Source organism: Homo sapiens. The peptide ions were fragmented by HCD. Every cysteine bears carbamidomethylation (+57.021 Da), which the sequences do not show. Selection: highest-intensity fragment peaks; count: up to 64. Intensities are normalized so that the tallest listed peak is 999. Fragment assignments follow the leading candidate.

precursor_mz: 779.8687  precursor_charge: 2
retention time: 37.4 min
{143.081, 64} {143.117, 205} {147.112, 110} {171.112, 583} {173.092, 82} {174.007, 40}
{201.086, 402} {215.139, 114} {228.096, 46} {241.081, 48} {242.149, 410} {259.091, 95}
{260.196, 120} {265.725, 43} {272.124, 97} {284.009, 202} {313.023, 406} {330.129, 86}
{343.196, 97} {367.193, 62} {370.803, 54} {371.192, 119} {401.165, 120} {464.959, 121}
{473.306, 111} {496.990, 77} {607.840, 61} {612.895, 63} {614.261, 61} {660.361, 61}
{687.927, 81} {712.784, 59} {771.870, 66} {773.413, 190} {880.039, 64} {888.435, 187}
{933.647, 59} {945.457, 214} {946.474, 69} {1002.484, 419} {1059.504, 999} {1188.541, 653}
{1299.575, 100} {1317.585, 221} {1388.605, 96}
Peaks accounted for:
m/z 147.11: y1 +K
m/z 260.20: y2 +L
m/z 473.31: y4 +NV
m/z 773.41: y7 +NGE
m/z 888.44: y8 +D
m/z 945.46: y9 +G
m/z 1002.48: y10 +G
m/z 1059.50: y11 +G
m/z 1188.54: y12 +E
m/z 1317.59: y13 +E
m/z 171.11: b2 +VA
m/z 242.15: b3 +A
m/z 371.19: b4 +E
m/z 1299.58: y13-H2O
m/z 143.12: a2
m/z 343.20: a4
m/z 143.08: int AA
m/z 173.09: int AE-CO
m/z 201.09: int AE
m/z 241.08: int EE-H2O
m/z 259.09: int EE
m/z 272.12: int AAE
m/z 330.13: int AEE
m/z 401.17: int AAEE
Best hit: VAAEEGGGDNGENVLK (prob. 0.99)
PTMs: none
Molecular formula: C63H103N19O27
Theoretical neutral mass: 1557.7271 Da
Precursor error: -2.7 ppm
Matched intensity: 75%
From protein: Serine/threonine-protein kinase ULK4 (ULK4, Q96C45)
Residues: 157-172
Order not shown by the fragments: V1-A2, N10-E12, N13-V14